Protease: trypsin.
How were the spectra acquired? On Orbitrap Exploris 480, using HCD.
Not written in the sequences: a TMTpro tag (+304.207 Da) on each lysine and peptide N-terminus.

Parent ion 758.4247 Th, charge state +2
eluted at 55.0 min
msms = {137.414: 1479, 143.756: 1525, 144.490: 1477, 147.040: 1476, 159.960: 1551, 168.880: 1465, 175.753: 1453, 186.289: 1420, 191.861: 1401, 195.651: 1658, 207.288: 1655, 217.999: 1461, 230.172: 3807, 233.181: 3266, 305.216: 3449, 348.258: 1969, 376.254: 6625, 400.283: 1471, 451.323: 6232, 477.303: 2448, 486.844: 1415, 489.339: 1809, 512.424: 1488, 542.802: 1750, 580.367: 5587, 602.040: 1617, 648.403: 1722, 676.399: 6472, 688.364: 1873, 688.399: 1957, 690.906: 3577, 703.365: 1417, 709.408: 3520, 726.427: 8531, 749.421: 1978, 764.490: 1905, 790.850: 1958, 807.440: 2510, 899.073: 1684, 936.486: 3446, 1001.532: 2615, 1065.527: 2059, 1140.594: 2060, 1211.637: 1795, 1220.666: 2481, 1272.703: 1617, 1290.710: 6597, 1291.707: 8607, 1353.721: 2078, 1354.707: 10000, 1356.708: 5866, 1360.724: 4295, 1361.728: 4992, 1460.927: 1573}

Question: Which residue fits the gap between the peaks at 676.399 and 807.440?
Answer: The spacing of 131.041 matches methionine (M), whose residue mass is 131.040.

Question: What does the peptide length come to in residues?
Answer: Length: 8 residues.

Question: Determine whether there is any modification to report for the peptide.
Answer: Nope.

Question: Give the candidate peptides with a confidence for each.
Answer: {"ATAQMEEK": "99%"}

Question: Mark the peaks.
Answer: tag ion = 305.22, a1 = 348.26, b1 = 376.25, y1 = 451.32, b2 = 477.30, y2 = 580.37, a4 = 648.40, b4 = 676.40, y3 = 709.41, p-18(2+) = 749.42, b5 = 807.44, b6 = 936.49, b7 = 1065.53, y7 = 1140.59

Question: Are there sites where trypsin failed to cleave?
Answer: Missed cleavages: none.

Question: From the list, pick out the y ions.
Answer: y1, y2, y3 and y7.

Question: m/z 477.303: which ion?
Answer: The peak at m/z 477.303 is assigned to b2, which represents the first 2 residues (AT), charge 1+.